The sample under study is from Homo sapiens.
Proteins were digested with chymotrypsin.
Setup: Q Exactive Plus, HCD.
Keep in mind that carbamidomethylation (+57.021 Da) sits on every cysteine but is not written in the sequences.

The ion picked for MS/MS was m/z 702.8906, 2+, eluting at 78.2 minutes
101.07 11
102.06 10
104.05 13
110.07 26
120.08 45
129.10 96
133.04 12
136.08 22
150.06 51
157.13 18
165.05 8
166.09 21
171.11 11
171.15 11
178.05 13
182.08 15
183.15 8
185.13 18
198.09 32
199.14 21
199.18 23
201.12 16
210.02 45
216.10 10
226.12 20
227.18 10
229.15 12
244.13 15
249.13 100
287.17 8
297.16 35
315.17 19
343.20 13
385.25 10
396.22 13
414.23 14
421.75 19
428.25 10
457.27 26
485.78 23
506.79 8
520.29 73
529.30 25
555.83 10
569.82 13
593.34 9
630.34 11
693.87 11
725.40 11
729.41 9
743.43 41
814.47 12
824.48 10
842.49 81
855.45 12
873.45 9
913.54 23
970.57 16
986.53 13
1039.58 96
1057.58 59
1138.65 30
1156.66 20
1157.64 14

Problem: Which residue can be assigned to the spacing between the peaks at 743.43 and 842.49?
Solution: The spacing of 99.06 matches valine (V), whose residue mass is 99.07.

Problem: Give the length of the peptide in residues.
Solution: Residue count: 14.

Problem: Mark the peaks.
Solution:
M immonium	104.05
y(1)	150.06
a(2)	157.13
internal VA	171.11
internal VV-CO	171.15
b(2)	185.13
internal AGS-H2O	198.09
internal VV	199.14
internal AGS	216.10
internal DK	244.13
y(2)	249.13
internal ADK	315.17
internal GSVV	343.20
b(8)^2	421.75
b(4)	428.25
b(9)^2	457.27
b(10)^2	485.78
b(11)-H2O^2	520.29
b(5)	529.30
b(12)-H2O^2	569.82
b(6)	630.34
b(7)	743.43
b(8)-H2O	824.48
b(8)	842.49
b(9)	913.54
b(10)	970.57
b(11)-H2O	1039.58
b(11)	1057.58
b(12)-H2O	1138.65
b(12)	1156.66

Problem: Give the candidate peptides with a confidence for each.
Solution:
  LADKTTLVAGSVVM	0.99

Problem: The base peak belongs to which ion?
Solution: m/z 249.13 is labelled y(2), which refers to the last 2 residues (VM), charge 1+.

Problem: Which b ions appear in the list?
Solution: b2, b4, b5, b6, b7, b8, b9, b10, b11 and b12.

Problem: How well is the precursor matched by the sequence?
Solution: The calculated m/z is 702.8920, so the error is -2.0 ppm.